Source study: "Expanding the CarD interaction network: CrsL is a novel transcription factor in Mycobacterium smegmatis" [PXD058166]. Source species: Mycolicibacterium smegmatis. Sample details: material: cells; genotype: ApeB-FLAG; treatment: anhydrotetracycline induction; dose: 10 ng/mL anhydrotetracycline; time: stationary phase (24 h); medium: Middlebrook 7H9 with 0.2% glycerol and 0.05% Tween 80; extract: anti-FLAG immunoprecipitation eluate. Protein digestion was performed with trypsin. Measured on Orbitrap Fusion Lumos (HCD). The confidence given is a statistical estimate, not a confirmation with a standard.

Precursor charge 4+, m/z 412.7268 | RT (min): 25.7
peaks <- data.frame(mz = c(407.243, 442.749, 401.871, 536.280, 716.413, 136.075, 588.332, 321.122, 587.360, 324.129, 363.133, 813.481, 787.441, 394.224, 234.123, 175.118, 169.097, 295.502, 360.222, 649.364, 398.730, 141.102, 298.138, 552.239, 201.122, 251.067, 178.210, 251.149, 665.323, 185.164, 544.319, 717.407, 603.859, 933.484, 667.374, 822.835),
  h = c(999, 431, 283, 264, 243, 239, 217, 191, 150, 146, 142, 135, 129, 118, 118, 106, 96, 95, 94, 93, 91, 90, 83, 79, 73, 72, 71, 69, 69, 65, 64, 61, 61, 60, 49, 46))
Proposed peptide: VIHADIDPAEIGKNR
Confidence: secure
Molecular formula: C71H118N22O23 | Monoisotopic mass: 1646.8740 Da | Precursor error: +2.5 ppm | Backbone bonds with an ion: 6 of 14 | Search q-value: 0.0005 | From protein: Acetolactate synthase (ilvB, I7FZV4) | Location: 331-345 | Species: Mycolicibacterium smegmatis | Observed mass: 1646.878 Da
Peak assignments:
175.12 y1
587.36 y5
787.44 y7
394.22 y7 2+
442.75 y8 2+
295.50 y8 3+
536.28 b5
649.36 b6
185.16 a2
298.14 internal PAE
324.13 internal HAD